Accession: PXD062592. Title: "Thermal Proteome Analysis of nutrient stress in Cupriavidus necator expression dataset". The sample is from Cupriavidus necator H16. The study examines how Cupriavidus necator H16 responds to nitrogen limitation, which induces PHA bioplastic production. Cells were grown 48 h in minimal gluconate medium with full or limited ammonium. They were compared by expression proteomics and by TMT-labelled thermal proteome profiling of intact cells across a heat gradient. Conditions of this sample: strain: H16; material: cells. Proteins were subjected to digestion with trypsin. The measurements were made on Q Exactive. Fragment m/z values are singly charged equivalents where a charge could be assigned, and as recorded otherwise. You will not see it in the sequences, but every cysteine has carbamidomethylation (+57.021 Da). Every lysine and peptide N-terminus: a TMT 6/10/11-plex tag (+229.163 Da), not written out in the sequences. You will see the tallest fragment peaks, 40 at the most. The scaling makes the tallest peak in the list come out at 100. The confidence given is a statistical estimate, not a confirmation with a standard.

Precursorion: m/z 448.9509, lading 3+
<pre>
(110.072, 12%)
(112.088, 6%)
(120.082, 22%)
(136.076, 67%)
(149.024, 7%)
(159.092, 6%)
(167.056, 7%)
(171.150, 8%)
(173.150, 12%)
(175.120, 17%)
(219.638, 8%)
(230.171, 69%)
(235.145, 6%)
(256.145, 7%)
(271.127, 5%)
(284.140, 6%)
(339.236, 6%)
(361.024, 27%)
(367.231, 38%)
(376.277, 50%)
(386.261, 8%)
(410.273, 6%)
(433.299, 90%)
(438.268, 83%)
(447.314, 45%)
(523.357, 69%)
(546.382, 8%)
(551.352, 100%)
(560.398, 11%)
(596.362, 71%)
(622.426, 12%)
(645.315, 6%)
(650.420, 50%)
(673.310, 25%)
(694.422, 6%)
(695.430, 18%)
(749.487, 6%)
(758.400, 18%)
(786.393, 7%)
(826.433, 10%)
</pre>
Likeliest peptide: HAIVVYGK
Conf.: very strong
Modifications: only the fixed ones
Theoretical neutral mass: 1343.8331 Da
Mass error: -1.7 ppm
Matched intensity: 73%
Bond coverage: 7 of 7
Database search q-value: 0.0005
Source protein: Anthranilate phosphoribosyltransferase (trpD, Q0K6I1)
Observed mass: 1343.831 Da
Labelled peaks: 110.07 Imm-H, 136.08 Imm-Y, 219.64 b2++, 230.17 intact tag, 339.24 a1+, 367.23 b1+, 376.28 y1+, 410.27 a2+, 433.30 y2+, 438.27 b2+, 523.36 a3+, 551.35 b3+, 596.36 y3+, 622.43 a4+, 650.42 b4+, 695.43 y4+, 749.49 b5+